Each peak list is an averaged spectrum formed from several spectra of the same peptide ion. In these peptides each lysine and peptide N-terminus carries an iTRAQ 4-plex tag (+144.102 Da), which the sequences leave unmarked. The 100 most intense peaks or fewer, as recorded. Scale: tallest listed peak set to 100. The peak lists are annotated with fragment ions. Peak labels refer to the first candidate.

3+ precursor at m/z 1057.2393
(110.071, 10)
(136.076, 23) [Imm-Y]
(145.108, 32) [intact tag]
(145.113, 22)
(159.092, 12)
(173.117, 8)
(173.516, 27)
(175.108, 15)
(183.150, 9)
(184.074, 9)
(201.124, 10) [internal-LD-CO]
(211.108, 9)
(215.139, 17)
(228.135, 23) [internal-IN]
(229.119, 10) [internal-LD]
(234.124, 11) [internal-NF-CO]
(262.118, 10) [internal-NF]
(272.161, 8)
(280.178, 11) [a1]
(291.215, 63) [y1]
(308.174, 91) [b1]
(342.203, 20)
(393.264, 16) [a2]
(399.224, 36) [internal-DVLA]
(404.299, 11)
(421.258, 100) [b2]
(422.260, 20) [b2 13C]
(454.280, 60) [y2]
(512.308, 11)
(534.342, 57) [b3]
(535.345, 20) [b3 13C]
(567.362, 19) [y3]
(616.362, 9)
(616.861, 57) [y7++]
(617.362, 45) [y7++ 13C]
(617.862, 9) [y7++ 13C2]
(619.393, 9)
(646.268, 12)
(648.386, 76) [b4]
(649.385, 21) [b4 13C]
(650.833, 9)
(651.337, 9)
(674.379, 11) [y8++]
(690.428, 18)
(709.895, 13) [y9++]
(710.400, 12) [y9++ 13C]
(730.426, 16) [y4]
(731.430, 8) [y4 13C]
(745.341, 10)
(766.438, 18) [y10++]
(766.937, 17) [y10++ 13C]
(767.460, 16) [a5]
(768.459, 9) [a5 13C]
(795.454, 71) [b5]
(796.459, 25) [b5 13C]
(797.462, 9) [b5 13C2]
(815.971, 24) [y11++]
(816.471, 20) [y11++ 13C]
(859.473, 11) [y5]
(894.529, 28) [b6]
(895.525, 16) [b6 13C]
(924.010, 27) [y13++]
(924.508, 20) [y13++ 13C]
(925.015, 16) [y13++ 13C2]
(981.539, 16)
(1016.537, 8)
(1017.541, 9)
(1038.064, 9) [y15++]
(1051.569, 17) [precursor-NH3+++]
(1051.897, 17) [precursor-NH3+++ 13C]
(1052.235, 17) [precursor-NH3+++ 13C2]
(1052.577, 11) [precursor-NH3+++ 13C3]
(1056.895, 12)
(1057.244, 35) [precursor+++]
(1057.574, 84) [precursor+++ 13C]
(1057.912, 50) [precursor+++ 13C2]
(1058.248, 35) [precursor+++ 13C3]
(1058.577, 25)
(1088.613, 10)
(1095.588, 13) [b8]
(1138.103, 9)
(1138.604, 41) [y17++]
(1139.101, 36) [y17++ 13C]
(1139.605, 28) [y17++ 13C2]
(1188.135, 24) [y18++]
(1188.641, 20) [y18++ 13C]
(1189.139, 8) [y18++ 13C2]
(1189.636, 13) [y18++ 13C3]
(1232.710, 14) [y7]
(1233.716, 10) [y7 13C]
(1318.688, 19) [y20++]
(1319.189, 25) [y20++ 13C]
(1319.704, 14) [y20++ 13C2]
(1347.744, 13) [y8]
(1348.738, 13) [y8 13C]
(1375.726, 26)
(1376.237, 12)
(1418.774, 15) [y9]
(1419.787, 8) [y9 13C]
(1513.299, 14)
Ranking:
1. YIINFVSNLDTDVLADTKEYIYK [secure, 99%]
Mods: only the fixed ones; Monoisotopic mass: 3168.6960 Da; Share of listed intensity explained: 82%; Cleavages seen: 18 of 22; Source protein: Aminopeptidase N (M1AAP, O96935); Protein positions: 832-854; Order taken from the database: S7-N8, L9-D10, T11-D12, T17-K18

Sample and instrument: Sample source (organism): Plasmodium falciparum. The data were collected using HCD fragmentation.